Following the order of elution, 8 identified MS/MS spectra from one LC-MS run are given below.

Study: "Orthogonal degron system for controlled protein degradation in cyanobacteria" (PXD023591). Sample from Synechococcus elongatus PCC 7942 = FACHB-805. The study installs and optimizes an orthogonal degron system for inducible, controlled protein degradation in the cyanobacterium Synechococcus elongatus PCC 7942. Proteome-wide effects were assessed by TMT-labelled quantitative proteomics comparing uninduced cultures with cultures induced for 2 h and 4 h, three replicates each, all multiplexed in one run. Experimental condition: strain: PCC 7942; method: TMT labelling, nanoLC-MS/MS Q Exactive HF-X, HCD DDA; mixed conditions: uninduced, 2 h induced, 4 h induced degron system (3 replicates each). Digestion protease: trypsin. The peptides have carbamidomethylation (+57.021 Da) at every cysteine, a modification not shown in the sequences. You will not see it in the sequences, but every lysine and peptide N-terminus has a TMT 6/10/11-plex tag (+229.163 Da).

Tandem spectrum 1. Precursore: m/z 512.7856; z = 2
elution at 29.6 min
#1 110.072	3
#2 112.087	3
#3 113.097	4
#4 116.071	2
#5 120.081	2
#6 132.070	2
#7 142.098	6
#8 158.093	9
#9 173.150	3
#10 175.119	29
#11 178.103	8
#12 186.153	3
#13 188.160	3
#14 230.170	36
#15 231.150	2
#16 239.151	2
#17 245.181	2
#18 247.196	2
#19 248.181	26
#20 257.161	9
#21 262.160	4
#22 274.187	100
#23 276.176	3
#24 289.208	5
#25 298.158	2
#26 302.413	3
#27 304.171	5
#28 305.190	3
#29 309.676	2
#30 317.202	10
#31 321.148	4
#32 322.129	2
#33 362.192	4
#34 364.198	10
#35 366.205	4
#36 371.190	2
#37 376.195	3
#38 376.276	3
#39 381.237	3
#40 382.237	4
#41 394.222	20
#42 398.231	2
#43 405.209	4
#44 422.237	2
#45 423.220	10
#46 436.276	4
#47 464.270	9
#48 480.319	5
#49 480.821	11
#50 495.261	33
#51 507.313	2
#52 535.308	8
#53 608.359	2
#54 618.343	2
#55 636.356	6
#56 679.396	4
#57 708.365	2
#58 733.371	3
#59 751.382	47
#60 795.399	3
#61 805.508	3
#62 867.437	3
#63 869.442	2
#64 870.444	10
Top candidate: SFATDVR (prob. 0.99)
Labelled peaks: {"y1 +R": 175.12, "y2 +V": 274.19, "y6": 708.37, "b1 +S": 317.20, "b2 +F": 464.27, "b3 +A": 535.31, "b4 +T": 636.36, "b5 +D": 751.38, "y1-NH3": 158.09, "y2-NH3": 257.16, "b4-H2O": 618.34, "b5-H2O": 733.37, "a1": 289.21, "a2": 436.28, "a3": 507.31, "a4": 608.36, "immonium R-NH3": 112.09, "immonium F": 120.08, "intact tag": 230.17}

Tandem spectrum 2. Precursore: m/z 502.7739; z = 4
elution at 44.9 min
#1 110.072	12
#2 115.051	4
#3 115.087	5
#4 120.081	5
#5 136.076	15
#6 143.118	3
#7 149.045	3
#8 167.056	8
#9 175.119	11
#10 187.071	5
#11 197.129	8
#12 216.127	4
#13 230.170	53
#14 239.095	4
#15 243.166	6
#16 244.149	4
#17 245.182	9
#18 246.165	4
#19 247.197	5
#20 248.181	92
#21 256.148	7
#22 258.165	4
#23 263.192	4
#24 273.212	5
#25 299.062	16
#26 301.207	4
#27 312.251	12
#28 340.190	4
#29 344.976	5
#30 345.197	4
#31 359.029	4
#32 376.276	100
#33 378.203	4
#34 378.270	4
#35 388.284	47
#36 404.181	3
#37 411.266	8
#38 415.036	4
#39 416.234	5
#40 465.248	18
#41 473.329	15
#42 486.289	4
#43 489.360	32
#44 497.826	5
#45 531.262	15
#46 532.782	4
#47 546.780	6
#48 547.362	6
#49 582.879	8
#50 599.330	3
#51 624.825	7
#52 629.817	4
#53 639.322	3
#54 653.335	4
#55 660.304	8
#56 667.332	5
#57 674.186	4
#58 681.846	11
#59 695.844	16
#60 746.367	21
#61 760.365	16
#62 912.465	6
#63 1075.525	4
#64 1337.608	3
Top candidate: ADDELRYPSGGELK (prob. 0.99)
Labelled peaks: {"y1 +K": 376.28, "y2 +L": 489.36, "y2(2+)": 245.18, "b1 +A": 301.21, "b2 +D": 416.23, "b3 +D": 531.26, "b4 +E": 660.30, "b6(2+) +LR": 465.25, "b7(2+) +Y": 546.78, "b10(2+) +PSG": 667.33, "b11(2+) +G": 695.84, "b12(2+) +E": 760.37, "b6-NH3": 912.47, "b7-NH3": 1075.53, "b9-H2O(2+)": 629.82, "a1": 273.21, "immonium Y": 136.08, "intact tag": 230.17}

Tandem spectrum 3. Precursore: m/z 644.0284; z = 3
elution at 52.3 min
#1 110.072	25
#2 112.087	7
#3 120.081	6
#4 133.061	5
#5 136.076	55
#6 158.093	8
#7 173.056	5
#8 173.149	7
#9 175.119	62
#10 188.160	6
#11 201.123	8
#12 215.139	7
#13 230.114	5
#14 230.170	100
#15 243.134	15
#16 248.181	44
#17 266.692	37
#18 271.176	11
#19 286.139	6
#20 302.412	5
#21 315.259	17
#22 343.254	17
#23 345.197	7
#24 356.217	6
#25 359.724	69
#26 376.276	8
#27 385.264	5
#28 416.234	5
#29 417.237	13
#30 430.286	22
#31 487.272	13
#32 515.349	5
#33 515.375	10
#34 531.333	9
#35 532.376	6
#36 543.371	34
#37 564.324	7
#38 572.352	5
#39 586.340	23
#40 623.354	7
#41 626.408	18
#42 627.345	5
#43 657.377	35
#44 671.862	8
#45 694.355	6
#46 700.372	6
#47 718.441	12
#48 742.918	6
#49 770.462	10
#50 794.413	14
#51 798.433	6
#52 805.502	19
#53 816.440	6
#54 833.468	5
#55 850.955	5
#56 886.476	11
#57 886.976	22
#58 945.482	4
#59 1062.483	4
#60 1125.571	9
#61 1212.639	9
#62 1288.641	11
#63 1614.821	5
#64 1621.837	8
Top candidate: ISLVYYEDGEKR (prob. 0.99)
Labelled peaks: {"y1 +R": 175.12, "y2 +K": 532.38, "y2(2+)": 266.69, "y4 +GE": 718.44, "y4(2+)": 359.72, "y5 +D": 833.47, "y5(2+)": 417.24, "y7 +YE": 1125.57, "y8 +Y": 1288.64, "y9(2+) +V": 694.36, "y11(2+) +SL": 794.41, "b1 +I": 343.25, "b2 +S": 430.29, "b3 +L": 543.37, "b5 +VY": 805.50, "b8 +YED": 1212.64, "y1-NH3": 158.09, "y2-NH3": 515.35, "y5-NH3": 816.44, "y6-NH3": 945.48, "a1": 315.26, "a3": 515.38, "int(DG)": 173.06, "int(SL)": 201.12, "immonium R-NH3": 112.09, "immonium Y": 136.08, "intact tag": 230.17}

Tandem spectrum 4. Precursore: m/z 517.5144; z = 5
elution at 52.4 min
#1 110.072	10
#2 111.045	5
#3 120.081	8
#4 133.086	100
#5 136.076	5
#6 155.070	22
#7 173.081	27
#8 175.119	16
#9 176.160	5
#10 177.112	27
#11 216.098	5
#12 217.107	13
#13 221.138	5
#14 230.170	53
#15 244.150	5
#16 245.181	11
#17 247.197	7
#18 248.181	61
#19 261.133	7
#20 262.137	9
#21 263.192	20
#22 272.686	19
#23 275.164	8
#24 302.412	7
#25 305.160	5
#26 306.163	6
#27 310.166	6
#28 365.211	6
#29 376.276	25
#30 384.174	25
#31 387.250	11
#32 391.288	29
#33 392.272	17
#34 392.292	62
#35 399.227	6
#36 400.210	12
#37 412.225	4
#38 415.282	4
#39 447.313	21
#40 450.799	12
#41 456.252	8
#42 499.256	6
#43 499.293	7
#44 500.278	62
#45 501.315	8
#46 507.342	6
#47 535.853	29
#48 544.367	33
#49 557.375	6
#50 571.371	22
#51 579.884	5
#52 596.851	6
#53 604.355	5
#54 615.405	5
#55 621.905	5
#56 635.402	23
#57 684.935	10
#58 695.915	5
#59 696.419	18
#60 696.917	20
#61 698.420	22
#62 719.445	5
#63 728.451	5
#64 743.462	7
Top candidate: EKLALGAQVSANTVGAAPAK (prob. 0.99)
Labelled peaks: {"y1 +K": 376.28, "y2 +A": 447.31, "y3 +P": 544.37, "y3(2+)": 272.69, "y4 +A": 615.41, "y6 +GA": 743.46, "b3(2+) +EKL": 415.28, "b4(2+) +A": 450.80, "b5(2+) +L": 507.34, "b6(2+) +G": 535.85, "b7(2+) +A": 571.37, "b8(2+) +Q": 635.40, "b9(2+) +V": 684.94, "b10(2+) +S": 728.45, "b10-H2O(2+)": 719.45, "intact tag": 230.17}

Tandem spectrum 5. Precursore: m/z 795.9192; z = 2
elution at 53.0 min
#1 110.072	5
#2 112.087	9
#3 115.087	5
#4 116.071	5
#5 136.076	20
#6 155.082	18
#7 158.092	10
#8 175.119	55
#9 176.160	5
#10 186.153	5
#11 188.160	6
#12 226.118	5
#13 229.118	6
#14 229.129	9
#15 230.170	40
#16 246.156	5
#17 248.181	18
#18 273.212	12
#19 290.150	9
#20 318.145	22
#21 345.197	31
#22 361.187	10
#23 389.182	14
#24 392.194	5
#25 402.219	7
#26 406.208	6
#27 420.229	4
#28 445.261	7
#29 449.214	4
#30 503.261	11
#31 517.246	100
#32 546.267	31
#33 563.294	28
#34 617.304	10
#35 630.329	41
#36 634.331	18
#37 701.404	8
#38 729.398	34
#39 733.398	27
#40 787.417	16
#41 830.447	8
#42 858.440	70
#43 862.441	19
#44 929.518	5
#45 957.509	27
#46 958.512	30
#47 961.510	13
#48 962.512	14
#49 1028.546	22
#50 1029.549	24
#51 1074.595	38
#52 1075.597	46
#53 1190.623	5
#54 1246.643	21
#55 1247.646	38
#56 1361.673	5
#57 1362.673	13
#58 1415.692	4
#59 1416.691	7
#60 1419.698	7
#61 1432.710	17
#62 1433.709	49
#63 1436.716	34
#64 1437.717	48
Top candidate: DGDLVEVAPGYAR (prob. 0.99)
Labelled peaks: {"y1 +R": 175.12, "y2 +A": 246.16, "y5 +PGY": 563.29, "y6 +A": 634.33, "y7 +V": 733.40, "y8 +E": 862.44, "y9 +V": 961.51, "y10 +L": 1074.60, "y12 +GD": 1246.64, "b1 +D": 345.20, "b2 +G": 402.22, "b3 +D": 517.25, "b4 +L": 630.33, "b5 +V": 729.40, "b6 +E": 858.44, "b7 +V": 957.51, "b8 +A": 1028.55, "y1-NH3": 158.09, "y2-NH3": 229.13, "y3-NH3": 392.19, "y4-NH3": 449.21, "y5-NH3": 546.27, "y6-NH3": 617.30, "a5": 701.40, "a6": 830.45, "a7": 929.52, "int(PG)": 155.08, "int(APG)": 226.12, "int(DL)": 229.12, "int(PGY)": 318.15, "int(APGY)": 389.18, "immonium R-NH3": 112.09, "immonium Y": 136.08, "intact tag": 230.17, "b7+i": 958.51, "y9+i": 962.51, "b8+i": 1029.55, "y10+i": 1075.60}

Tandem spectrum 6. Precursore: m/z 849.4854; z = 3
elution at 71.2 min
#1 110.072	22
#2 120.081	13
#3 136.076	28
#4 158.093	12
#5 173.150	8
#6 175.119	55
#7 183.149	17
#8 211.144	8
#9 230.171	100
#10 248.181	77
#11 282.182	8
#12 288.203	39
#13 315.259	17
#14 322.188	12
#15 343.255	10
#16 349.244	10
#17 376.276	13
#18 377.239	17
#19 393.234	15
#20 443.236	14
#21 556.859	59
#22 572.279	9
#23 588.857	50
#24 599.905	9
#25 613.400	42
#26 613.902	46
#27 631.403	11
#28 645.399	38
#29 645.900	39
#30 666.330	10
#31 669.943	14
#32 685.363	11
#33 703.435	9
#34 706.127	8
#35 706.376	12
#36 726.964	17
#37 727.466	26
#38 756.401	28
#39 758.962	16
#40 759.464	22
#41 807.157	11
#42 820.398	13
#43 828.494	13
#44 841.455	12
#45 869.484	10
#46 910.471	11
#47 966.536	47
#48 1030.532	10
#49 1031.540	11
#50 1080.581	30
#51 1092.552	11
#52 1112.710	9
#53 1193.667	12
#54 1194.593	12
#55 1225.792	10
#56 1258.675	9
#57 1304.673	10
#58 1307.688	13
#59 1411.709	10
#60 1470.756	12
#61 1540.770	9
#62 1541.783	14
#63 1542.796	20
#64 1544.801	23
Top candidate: IKM[Oxidation]TVELINPIAIEQGM[Oxidation]R (prob. 0.90)
Labelled peaks: {"y1 +R": 175.12, "y7": 820.40, "y9 +PI": 1030.53, "b1 +I": 343.26, "b6(2+)": 588.86, "b7(2+) +L": 645.40, "b9(2+) +IN": 758.96, "y1-NH3": 158.09, "y4-CH4SO": 443.24, "y5-CH4SO": 572.28, "y6-CH4SO": 685.36, "y7-CH4SO": 756.40, "y8-CH4SO": 869.48, "y9-CH4SO": 966.54, "y10-CH4SO": 1080.58, "y11-CH4SO": 1193.67, "y15-H2O(2+)": 841.46, "b6-CH4SO": 1112.71, "b7-CH4SO": 1225.79, "a1": 315.26, "intact tag": 230.17, "b7(2+)+i": 645.90, "b9(2+)+i": 759.46, "y9+i": 1031.54}

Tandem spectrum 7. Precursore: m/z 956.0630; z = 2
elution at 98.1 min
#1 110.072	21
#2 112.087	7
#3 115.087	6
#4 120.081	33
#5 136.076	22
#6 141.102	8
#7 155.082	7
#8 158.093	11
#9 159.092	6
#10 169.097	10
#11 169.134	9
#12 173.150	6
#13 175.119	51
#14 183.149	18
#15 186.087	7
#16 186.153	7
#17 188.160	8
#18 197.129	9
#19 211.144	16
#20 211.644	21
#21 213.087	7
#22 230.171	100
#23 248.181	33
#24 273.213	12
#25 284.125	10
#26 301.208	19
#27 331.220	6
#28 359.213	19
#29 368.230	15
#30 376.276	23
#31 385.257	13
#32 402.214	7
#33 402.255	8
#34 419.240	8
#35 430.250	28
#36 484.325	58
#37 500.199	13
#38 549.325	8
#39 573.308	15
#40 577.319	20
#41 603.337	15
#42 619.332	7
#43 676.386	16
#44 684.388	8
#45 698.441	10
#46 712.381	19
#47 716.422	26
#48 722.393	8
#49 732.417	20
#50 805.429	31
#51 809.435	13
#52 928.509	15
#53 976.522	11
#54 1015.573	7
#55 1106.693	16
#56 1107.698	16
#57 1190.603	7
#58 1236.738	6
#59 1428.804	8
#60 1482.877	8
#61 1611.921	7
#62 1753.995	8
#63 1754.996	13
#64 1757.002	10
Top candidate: AEFVEPLLLADVPLR (prob. 0.99)
Labelled peaks: {"y1 +R": 175.12, "y3 +PL": 385.26, "y4 +V": 484.33, "y10": 1106.69, "b1 +A": 301.21, "b2 +E": 430.25, "b3 +F": 577.32, "b4 +V": 676.39, "b5 +E": 805.43, "b7 +PL": 1015.57, "y1-NH3": 158.09, "y3-NH3": 368.23, "a1": 273.21, "a2": 402.26, "a3": 549.33, "immonium R-NH3": 112.09, "immonium F": 120.08, "intact tag": 230.17, "y10+i": 1107.70}

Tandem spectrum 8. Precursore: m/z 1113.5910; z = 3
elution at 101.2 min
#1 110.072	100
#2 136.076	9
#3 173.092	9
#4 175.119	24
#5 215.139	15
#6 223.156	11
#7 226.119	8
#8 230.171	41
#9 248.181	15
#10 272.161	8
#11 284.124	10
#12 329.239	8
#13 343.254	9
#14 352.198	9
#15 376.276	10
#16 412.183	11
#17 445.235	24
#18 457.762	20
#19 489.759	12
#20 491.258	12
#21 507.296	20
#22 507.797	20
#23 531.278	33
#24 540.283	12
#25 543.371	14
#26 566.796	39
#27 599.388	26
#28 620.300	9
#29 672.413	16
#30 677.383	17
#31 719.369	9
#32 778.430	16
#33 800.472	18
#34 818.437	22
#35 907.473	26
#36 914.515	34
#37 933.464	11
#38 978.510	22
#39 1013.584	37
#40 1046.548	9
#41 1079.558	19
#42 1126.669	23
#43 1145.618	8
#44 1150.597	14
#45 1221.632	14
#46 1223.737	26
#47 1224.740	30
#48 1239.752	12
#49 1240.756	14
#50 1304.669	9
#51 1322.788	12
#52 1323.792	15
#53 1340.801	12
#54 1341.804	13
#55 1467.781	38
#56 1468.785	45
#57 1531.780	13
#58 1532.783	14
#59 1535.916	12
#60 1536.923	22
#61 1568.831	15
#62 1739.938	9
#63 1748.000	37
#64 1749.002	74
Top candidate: VYGGATEATAATLTGITPAAM[Oxidation]VLDVVEATGSR (prob. 0.99)
Labelled peaks: {"y1 +R": 175.12, "y5": 491.26, "y6 +E": 620.30, "y7 +V": 719.37, "y8 +V": 818.44, "y9 +D": 933.46, "y10 +L": 1046.55, "y11 +V": 1145.62, "y15": 1531.78, "b1 +V": 329.24, "b5": 677.38, "b6 +T": 778.43, "b7 +E": 907.47, "b8 +A": 978.51, "b9 +T": 1079.56, "b10 +A": 1150.60, "b11 +A": 1221.63, "y15-CH4SO": 1467.78, "y16-CH4SO": 1568.83, "b12-H2O": 1304.67, "int(LTG)": 272.16, "immonium Y": 136.08, "intact tag": 230.17, "y15-CH4SO+i": 1468.79, "y15+i": 1532.78}
Looks chimeric with: LTVEQNVILTHIPDAQLPTLLAEPLLTR/3 at m/z 1113.32, with b3 543.37, y5 599.39, b4 672.41, b5 800.47, b6 914.52, b7 1013.58, b8 1126.67, y11 1223.74, b9 1239.75, b10 1340.80, y14 1535.92, y16 1748.00